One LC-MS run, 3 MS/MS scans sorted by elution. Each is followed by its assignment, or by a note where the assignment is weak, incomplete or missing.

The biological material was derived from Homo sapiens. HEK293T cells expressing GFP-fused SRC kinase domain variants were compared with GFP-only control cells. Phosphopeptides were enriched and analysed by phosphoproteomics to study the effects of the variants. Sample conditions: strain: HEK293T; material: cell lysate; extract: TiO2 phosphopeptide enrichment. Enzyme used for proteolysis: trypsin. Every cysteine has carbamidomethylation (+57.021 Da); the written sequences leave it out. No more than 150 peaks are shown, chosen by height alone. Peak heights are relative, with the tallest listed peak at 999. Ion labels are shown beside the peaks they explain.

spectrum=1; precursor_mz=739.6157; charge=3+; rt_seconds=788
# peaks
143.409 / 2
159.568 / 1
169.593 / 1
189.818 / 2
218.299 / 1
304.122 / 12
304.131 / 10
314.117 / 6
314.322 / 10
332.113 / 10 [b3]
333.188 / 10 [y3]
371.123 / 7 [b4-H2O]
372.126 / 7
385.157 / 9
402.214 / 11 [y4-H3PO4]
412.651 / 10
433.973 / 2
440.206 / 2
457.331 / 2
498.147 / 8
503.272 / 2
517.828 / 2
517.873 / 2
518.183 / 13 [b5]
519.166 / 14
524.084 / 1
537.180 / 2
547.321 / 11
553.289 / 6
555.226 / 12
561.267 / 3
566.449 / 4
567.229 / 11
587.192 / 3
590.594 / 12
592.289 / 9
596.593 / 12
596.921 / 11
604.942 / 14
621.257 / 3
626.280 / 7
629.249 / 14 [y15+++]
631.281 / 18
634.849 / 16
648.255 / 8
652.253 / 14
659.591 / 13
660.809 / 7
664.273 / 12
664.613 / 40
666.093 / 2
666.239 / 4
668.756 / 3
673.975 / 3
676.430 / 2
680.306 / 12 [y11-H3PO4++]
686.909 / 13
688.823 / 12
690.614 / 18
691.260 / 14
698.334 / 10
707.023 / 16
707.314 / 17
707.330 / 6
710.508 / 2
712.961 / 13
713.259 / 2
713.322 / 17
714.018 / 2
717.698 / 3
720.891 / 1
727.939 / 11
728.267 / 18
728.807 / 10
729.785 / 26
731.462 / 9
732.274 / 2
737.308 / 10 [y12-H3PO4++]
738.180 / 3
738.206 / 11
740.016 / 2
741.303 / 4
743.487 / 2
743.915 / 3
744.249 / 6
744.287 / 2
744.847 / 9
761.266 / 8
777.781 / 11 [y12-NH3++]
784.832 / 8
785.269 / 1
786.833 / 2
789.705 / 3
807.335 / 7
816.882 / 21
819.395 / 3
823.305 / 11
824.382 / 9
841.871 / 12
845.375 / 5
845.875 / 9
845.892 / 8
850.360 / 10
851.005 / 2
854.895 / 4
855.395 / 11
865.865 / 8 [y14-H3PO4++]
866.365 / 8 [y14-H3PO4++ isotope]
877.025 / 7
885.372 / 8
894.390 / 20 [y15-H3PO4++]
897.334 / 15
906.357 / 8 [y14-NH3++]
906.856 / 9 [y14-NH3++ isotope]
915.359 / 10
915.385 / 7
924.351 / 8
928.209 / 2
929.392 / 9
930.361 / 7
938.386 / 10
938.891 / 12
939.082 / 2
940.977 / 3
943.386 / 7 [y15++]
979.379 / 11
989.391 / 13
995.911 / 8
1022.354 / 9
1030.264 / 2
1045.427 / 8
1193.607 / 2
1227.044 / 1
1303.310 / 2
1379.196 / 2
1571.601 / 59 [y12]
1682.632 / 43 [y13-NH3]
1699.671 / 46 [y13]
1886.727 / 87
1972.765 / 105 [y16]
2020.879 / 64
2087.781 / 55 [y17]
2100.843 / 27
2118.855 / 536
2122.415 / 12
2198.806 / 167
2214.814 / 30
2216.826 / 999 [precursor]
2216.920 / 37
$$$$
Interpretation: [+42.0106]-SDSGEQNY[+79.9663]GERESRS[+79.9663]ASR (25%); alternatively [+42.0106]-SDSGEQNY[+79.9663]GERESRSAS[+79.9663]R (20%); alternatively [+42.0106]-SDSGEQNYGERES[+79.9663]RS[+79.9663]ASR (15%); alternatively [+42.0106]-SDSGEQNYGERES[+79.9663]RSAS[+79.9663]R (10%)
Same sequence; the site is what is uncertain.

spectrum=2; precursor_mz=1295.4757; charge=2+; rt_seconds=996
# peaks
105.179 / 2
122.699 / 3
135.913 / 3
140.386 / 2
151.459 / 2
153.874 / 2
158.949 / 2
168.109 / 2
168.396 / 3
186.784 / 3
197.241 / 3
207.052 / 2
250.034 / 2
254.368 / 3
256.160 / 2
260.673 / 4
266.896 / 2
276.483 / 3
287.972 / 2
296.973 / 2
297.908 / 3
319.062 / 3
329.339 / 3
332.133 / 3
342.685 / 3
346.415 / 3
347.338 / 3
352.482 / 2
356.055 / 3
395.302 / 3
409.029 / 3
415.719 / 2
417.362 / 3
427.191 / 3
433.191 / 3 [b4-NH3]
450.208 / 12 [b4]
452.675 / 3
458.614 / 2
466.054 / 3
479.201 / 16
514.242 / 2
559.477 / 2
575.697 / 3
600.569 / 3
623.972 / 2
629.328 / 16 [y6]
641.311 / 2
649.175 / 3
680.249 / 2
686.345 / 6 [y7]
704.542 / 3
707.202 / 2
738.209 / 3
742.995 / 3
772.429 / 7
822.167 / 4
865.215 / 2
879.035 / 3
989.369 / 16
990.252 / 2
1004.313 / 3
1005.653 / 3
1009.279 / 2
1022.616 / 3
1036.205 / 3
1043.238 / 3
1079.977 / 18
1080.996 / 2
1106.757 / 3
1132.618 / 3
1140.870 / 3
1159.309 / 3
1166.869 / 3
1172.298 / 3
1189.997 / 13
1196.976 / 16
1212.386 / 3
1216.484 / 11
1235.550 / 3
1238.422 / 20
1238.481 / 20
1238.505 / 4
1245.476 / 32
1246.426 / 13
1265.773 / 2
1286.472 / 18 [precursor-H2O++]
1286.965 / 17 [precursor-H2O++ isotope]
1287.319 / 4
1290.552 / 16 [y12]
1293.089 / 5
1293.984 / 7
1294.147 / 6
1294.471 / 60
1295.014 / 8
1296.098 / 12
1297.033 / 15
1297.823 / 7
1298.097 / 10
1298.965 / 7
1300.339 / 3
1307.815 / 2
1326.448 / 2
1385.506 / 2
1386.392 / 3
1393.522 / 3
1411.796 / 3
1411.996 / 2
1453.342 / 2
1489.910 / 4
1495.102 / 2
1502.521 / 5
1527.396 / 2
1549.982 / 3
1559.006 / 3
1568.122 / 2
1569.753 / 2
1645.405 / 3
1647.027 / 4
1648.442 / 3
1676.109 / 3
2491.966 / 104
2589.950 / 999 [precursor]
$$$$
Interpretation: HTPNTS[+79.9663]DNEGS[+79.9663]DTEVCGPNSPSK (15%); alternatively HTPNT[+79.9663]SDNEGS[+79.9663]DTEVCGPNSPSK (10%); alternatively HTPNT[+79.9663]S[+79.9663]DNEGSDTEVCGPNSPSK (10%)
Same sequence; the site is what is uncertain.

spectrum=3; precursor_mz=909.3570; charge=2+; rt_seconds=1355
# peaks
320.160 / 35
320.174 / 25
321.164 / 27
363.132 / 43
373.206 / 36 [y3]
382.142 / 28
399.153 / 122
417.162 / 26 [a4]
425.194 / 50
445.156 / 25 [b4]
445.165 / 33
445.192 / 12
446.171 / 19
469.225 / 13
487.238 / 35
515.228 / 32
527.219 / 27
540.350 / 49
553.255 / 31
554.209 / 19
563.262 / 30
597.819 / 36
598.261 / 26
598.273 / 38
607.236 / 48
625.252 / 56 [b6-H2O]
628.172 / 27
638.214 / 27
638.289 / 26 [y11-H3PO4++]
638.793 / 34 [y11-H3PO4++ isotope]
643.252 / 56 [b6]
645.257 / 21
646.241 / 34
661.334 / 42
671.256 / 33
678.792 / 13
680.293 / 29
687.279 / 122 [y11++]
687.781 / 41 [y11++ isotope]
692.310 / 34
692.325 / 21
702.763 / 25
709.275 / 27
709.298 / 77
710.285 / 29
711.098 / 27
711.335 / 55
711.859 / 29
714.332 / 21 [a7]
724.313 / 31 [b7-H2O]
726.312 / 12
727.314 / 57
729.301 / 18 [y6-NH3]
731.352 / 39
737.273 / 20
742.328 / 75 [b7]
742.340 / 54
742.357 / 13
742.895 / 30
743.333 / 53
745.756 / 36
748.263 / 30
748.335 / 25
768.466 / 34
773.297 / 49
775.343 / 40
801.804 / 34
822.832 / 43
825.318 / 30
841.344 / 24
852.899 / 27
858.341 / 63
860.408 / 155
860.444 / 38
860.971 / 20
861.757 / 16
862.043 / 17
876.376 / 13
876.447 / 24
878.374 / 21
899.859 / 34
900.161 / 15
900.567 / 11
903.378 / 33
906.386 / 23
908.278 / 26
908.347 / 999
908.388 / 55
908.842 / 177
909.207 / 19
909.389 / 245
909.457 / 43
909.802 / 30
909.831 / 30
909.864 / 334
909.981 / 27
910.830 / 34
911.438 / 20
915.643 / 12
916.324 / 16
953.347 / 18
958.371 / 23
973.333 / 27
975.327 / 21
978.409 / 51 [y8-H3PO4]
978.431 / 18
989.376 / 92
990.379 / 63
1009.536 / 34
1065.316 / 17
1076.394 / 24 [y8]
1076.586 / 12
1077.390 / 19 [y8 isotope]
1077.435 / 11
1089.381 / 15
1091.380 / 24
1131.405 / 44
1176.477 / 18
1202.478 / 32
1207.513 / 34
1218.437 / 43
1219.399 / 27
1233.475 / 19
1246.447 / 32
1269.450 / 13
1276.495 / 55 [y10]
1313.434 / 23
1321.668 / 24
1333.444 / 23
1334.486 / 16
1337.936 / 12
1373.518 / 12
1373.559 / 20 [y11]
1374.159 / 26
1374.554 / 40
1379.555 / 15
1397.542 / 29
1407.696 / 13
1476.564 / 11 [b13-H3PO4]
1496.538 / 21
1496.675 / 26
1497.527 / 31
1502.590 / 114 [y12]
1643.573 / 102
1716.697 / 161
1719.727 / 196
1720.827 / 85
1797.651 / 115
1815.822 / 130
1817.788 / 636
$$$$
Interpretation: EGEEPTVYS[+79.9663]DEEEPK (65%); alternatively EGEEPTVY[+79.9663]SDEEEPK (20%)
Same sequence; the site is what is uncertain.